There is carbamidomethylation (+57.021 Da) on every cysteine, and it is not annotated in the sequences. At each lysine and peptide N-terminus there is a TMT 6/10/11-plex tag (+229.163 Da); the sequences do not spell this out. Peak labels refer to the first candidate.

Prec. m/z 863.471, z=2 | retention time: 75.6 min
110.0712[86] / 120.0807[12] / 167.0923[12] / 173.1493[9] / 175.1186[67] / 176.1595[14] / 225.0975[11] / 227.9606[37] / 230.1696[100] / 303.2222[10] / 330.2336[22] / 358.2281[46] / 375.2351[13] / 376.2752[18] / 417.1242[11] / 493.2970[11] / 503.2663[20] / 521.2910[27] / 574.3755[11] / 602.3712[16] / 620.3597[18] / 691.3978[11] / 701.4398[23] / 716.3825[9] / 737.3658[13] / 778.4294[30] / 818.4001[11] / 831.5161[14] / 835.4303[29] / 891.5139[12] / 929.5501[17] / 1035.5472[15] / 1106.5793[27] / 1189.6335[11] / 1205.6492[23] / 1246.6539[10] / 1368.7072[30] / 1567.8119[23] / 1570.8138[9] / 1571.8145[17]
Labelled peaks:
ion	m/z
y1+	175.1186
y3+	375.2351
y7+	835.4303
y9+	1035.5472
y10+	1106.5793
y11+	1205.6492
y12+	1368.7072
b1+	358.2281
b2+	521.2910
b3+	620.3597
b4+	691.3978
b5+	778.4294
b6+	891.5139
y7-NH3+	818.4001
a1+	330.2336
a2+	493.2970
imm F	120.0807
tag ion	230.1696
Candidate peptides:
  QYVASLPSFESIR (confidence 99%)
Elemental formula: C76[13C]4H125N18[15N]O23
Monoisotopic mass: 1724.9300 Da
Bonds covered: 8 of 12
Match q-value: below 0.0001
Observed mass: 1724.927 Da

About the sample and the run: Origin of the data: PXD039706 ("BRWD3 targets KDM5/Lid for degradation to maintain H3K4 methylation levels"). The material is from Drosophila melanogaster. Sample details: material: embryos; time: 18-24 h after egg laying; extract: anti-HA immunoprecipitation; mixed conditions: BRWD3-HA IP and Oregon-R control IP, 3 replicates each. For digestion, trypsin was used. Spectra were recorded on Orbitrap Fusion using HCD fragmentation.